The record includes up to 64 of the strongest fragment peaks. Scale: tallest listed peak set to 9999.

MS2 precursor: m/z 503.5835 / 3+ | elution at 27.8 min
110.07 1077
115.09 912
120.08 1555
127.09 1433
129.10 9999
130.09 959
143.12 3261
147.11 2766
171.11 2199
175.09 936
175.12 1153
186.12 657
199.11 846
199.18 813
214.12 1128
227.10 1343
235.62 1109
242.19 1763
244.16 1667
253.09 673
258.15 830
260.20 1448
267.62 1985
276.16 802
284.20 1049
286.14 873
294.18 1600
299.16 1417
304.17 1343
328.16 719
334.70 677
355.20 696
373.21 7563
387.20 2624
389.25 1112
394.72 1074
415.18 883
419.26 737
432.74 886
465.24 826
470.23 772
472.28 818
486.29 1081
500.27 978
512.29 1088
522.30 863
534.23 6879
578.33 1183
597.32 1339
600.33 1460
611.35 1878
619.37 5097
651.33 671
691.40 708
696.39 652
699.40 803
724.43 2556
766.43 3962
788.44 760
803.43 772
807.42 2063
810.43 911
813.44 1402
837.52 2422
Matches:
  RTEM[+15.9949]PAGVEVEFK - confident
Mods: oxidation on M4
Formula: C65H105N17O22S
Calculated monoisotopic mass: 1507.7341 Da
Precursor mass error: -3.6 ppm
Explained intensity: 32%
Bonds covered: 7 of 12
Precursor neutral mass: 1507.729 Da
Order not shown by the fragments: R1-E3, P5-A6, G7-V8, V10-E11
Peaks accounted for:
  129.10 y1-18
  534.23 b4
  147.11 y1
  387.20 b3
  807.42 y7
  267.62 b4^2+
  294.18 y2
  120.08 imm. F
  130.09 y1-17
  286.14 internal GVE
  522.30 y4
  470.23 b4-64
  651.33 y5
Probably mixed in: IKEEPVNVNIPEK (3+, m/z 503.61): b2 242.19, y2 276.16, y3 373.21, b4 500.27, b5 597.32, y5 600.33, b6 696.39, y6 699.40, b7 810.43, y7 813.44

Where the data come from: The enzyme used for digestion was trypsin. Instrument = Orbitrap Exploris 480; fragmentation = HCD.